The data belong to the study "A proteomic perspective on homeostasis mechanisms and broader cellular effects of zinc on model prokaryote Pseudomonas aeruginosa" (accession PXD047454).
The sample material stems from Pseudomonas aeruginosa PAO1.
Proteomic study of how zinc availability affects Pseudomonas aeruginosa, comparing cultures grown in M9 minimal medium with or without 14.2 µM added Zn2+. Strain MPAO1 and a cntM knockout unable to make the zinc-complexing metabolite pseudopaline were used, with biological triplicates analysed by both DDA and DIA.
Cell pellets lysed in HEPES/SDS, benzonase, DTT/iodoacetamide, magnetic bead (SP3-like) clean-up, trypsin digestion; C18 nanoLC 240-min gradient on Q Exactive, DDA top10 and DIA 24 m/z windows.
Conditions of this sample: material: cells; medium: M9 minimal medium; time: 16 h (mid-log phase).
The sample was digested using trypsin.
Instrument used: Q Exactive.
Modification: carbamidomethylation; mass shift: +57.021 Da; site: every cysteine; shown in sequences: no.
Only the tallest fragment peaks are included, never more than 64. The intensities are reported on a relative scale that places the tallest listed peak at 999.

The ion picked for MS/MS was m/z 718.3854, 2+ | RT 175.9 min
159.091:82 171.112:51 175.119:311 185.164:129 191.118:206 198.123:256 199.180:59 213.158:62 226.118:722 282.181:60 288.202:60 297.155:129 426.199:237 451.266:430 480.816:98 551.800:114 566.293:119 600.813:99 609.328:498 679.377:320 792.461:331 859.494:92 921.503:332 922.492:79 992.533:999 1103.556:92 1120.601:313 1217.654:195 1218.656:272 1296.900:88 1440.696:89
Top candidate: FAPQAEILDYLR (prob. 0.99)
Mods: none
Chemical formula: C67H102N16O19
Taxon: Pseudomonas aeruginosa
Fragment ions:
ion	m/z
y(1)	175.119
a(2)	191.118
int. PQ-CO	198.123
int. PQ	226.118
y(2)	288.202
int. APQ	297.155
int. PQAE	426.199
y(3)	451.266
y(9)-H2O++	551.800
y(4)	566.293
y(10)-NH3++	600.813
y(10)++	609.328
y(5)	679.377
y(6)	792.461
y(7)	921.503
y(8)	992.533
y(9)	1120.601
y(10)	1217.654
y(10) isotope	1218.656